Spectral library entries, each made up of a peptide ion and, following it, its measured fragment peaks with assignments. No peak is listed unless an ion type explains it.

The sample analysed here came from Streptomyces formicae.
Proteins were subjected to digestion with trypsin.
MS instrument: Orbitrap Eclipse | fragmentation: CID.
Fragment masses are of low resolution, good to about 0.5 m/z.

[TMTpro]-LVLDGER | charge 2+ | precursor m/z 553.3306
175.1 / 6 (y1)
344.1 / 2 (y3-NH3)
361.2 / 88 (y3)
418.3 / 11 (b1)
517.3 / 9 (b2)
544.3 / 17 (parent-H2O 2+)
589.3 / 2 (y5)
630.5 / 5 (b3)
688.4 / 7 (y6)
745.5 / 100 (b4)
746.5 / 6 (b4 isotope)
931.6 / 20 (b6)
Est. probability: 90%

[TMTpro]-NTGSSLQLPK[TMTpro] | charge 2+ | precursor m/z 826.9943
419.2 / 7 (b1)
451.3 / 7 (y1)
548.3 / 100 (y2)
661.5 / 18 (y3)
751.4 / 5 (b5)
772.4 / 5 (y4-NH3)
789.5 / 5 (y4)
864.4 / 7 (b6)
992.6 / 26 (b7)
1077.7 / 6 (a8)
1105.6 / 41 (b8)
Est. probability: 99%

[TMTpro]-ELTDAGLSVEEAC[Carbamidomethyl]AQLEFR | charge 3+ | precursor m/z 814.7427
322.2 / 35 (y2)
451.3 / 42 (y3)
564.3 / 38 (y4)
565.2 / 10 (y4 isotope)
586.8 / 31 (b9-H2O 2+)
660.3 / 21 (b10 2+)
692.4 / 31 (y5)
724.9 / 26 (b11 2+)
760.5 / 54 (b12 2+)
763.4 / 41 (y6 or b4)
834.4 / 14 (b5)
875.9 / 13 (b14 2+)
891.4 / 12 (b6)
923.5 / 46 (y7)
924.4 / 12 (y7 isotope)
994.5 / 25 (y8)
996.5 / 100 (b16 2+)
1004.6 / 34 (b7)
1005.5 / 10 (b7 isotope)
1061.0 / 45 (b17 2+)
1091.6 / 15 (b8)
1123.6 / 17 (y9)
1134.5 / 19 (b18 2+)
1190.7 / 30 (b9)
1252.6 / 19 (y10)
1519.8 / 13 (b12)
Est. probability: 99%